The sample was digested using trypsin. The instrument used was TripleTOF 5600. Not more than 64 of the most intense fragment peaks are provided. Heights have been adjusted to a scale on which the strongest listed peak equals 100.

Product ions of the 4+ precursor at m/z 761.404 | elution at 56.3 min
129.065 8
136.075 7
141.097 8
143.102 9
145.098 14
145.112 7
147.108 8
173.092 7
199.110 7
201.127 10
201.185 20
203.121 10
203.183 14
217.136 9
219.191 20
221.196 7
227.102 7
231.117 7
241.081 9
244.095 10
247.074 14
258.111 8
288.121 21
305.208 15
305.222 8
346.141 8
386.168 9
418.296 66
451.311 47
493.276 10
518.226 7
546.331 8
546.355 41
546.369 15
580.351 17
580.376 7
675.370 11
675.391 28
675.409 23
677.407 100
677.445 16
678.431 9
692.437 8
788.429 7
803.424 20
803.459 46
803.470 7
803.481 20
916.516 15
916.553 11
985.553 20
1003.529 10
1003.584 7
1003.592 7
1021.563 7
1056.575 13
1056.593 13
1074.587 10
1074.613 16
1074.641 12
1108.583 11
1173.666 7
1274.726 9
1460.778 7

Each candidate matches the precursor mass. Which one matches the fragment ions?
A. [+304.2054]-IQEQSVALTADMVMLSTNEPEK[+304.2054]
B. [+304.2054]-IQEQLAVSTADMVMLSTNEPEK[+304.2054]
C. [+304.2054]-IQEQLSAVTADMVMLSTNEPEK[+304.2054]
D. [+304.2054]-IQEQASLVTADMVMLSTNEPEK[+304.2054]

[+304.2054]-IQEQLSAVTADMVMLSTNEPEK[+304.2054], choice C. Matched b and y fragment ions: 12 for A, 13 for B, 15 for C and 13 for D.

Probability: 0.99
Explained peaks: 677.407 is y3+, 418.296 is b1+, 451.311 is y1+, 803.459 is b4+, 546.355 is b2+, 675.391 is b3+, 288.121 is internal-TAD, 985.553 is b6-H2O+, 580.351 is y2+, 1074.613 is b7+, 145.098 is internal-TA-CO, 247.074 is internal-DM, 1056.593 is b7-H2O+, 1108.583 is y7+, 916.553 is b5+, 203.121 is internal-MV-CO, 1003.529 is y6-H2O+, 244.095 is internal-NE, 1274.726 is b9+, 386.168 is internal-QEQ, 346.141 is internal-DMV, 227.102 is internal-EP, 173.092 is internal-TA, 1021.563 is y6+, 1460.778 is b11+, 1003.584 is b6+, 1173.666 is b8+, 231.117 is internal-MV